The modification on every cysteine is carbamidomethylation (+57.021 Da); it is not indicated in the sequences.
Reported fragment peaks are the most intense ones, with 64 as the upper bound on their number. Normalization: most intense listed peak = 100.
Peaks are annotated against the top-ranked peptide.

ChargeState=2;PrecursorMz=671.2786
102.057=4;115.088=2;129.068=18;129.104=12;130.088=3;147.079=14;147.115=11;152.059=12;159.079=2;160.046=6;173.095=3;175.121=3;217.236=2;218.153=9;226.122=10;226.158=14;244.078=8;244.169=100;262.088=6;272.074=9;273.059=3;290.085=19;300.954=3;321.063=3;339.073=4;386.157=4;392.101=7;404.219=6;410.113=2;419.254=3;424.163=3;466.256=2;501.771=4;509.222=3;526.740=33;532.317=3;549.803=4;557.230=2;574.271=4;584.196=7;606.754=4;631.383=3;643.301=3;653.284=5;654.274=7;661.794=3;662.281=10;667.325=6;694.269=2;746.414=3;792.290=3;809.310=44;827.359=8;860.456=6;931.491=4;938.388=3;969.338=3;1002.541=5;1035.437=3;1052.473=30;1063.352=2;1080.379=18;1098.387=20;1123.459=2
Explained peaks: 147.115 y1 +K | 244.169 y2 +P | 667.325 y6 | 827.359 y7 +C | 1052.473 y9 +PQ | 526.740 y9 2+ | 606.754 y10 2+ +C | 290.085 b2 +EC | 1098.387 b9 | 129.104 y1-H2O | 130.088 y1-NH3 | 226.158 y2-H2O | 938.388 y8-NH3 | 1035.437 y9-NH3 | 272.074 b2-H2O | 1080.379 b9-H2O | 102.057 a1 | 262.088 a2 | 226.122 int(PQ) | 386.157 int(CPQ) | 424.163 int(GNHD)
Call: ECPQCGNHDPK
Reliability: 99%
Other possibilities: n/a
PTMs: only the fixed ones
Cleavages seen: 6 of 10
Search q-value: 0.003
Cleavage: one end was not made by the enzyme

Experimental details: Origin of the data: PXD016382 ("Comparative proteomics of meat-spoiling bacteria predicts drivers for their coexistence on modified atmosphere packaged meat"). Sample conditions: material: bacterial cells; medium: meat simulation medium; time: exponential growth phase. Proteolysis was carried out with trypsin. Data were collected with HCD fragmentation on Q Exactive HF-X.